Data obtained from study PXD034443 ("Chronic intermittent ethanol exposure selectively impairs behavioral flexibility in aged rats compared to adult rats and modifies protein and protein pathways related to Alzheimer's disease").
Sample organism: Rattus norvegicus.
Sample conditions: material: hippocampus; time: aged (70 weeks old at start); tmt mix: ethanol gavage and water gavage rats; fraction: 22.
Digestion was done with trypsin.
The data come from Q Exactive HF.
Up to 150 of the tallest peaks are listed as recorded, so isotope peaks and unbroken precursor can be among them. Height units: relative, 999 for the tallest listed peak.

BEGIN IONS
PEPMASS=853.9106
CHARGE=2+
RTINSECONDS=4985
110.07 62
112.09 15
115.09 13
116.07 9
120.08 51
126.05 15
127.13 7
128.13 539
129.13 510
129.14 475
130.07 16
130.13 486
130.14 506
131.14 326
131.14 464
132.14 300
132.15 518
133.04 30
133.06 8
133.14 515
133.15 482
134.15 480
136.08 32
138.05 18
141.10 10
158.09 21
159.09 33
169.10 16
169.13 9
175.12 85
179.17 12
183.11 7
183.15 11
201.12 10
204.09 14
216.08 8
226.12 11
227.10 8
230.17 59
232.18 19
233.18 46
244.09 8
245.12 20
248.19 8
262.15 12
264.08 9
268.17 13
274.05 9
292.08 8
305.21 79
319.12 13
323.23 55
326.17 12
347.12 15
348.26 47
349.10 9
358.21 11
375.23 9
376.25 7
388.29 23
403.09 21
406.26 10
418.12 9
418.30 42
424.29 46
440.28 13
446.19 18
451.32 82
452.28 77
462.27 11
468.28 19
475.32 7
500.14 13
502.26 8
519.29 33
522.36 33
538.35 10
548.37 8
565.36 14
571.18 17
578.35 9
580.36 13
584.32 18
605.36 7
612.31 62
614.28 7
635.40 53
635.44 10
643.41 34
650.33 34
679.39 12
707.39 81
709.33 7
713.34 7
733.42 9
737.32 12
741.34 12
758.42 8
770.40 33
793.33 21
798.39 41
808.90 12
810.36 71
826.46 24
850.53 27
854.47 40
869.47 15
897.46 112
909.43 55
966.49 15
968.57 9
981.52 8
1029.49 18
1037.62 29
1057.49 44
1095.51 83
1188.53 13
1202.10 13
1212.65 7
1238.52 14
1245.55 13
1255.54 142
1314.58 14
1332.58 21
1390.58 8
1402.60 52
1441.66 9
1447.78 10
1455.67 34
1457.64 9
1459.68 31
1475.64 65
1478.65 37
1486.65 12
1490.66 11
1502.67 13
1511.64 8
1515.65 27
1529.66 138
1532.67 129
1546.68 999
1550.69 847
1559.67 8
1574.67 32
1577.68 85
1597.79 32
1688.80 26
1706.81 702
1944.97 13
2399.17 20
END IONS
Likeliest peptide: (tmtpro)-FC(cam)WVC(cam)MGSLSR
Match confidence: almost certain, 99%
PTMs: a TMTpro tag on the N-terminus, carbamidomethylation on C2 and carbamidomethylation on C5
Precursor mass error: +0.2 ppm
Matched intensity: 66%
Cleavages seen: 10 of 10
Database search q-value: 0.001
Observed mass: 1705.807 Da
Peptide ends: one end was not made by the enzyme
Order not shown by the fragments: none
What each peak is:
imm(R-NH3)	112.09
imm(F)	120.08
tag reporter	127.13
tag reporter	128.13
tag reporter	129.13
tag reporter	129.14
tag reporter	130.13
tag reporter	130.14
tag reporter	131.14
tag reporter	131.14
tag reporter	132.14
tag reporter	132.15
imm(C(cam))	133.04
tag reporter	133.14
tag reporter	133.15
tag reporter	134.15
y1-NH3	158.09
imm(W)	159.09
y1	175.12
y2-NH3	245.12
y2	262.15
whole tag	305.21
int. C(cam)MG	349.10
y3-NH3	358.21
y3	375.23
a1	424.29
int. C(cam)WV	446.19
b1	452.28
y4	462.27
y5-NH3	502.26
y5	519.29
a2	584.32
b2	612.31
y6	650.33
a3	770.40
y7-NH3	793.33
b3	798.39
y7	810.36
a4	869.47
b4	897.46
y8	909.43
a5	1029.49
b5	1057.49
y9	1095.51
b6	1188.53
y10-NH3	1238.52
b7	1245.55
y10	1255.54
b8-H2O	1314.58
b8	1332.58
parent	1706.81